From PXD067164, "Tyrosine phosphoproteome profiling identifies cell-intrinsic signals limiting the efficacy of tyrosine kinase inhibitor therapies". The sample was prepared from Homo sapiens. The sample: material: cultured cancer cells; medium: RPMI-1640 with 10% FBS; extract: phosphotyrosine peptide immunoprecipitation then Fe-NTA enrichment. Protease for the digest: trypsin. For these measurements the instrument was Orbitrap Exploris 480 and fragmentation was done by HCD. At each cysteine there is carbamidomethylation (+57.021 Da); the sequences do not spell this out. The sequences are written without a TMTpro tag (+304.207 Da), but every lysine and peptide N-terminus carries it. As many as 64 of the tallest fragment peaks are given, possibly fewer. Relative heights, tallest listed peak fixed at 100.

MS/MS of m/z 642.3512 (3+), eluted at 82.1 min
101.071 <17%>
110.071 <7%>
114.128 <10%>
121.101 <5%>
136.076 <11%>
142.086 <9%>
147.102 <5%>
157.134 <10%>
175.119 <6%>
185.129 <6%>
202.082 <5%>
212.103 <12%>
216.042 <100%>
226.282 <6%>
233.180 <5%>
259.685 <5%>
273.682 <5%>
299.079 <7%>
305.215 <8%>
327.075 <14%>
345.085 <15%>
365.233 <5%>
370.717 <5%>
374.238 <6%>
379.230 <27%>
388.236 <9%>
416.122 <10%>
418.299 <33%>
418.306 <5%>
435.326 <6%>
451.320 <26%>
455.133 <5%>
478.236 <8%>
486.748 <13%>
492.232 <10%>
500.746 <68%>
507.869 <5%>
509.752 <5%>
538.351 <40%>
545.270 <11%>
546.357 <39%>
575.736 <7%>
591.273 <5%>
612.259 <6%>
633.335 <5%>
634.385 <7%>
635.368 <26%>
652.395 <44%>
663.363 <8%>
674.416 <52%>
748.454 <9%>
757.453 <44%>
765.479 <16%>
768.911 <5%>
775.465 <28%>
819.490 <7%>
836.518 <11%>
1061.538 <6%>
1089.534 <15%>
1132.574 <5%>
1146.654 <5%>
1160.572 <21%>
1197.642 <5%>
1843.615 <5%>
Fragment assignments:
- y1, 451.320
- y2, 538.351
- y3, 652.395
- y4, 765.479
- y5, 836.518
- b1, 418.299
- b2, 546.357
- b3, 674.416
- b4, 775.465
- b6, 1089.534
- b7, 1160.572
- y3-18, 634.385
- y3-17, 635.368
- y4-17, 748.454
- y4-18^2+, 374.238
- y5-17, 819.490
- y7-18, 1132.574
- b4-18, 757.453
- a6, 1061.538
- int AL-28, 157.134
- int AL, 185.129
- int NS, 202.082
- int TY[Phospho]-18, 327.075
- int TY[Phospho], 345.085
- int TY[Phospho]A, 416.122
- imm Q, 101.071
- imm Y, 136.076
- imm Y(ph), 216.042
- whole tag, 305.215
First choice: LQQTY[Phospho]AALNSK
Assignment confidence: high
Next best: none found
Molecular formula: C70[13C]14H140N17[15N]4O27P; Calculated monoisotopic mass: 1924.0316 Da; Precursor error: +0.1 ppm; Share of listed intensity explained: 67%; Backbone bonds with an ion: 9 of 10; Protein match: Ras GTPase-activating-like protein IQGAP1 (IQGAP1, P46940); Position in protein: 1506-1516; Order taken from the database: Y5-A6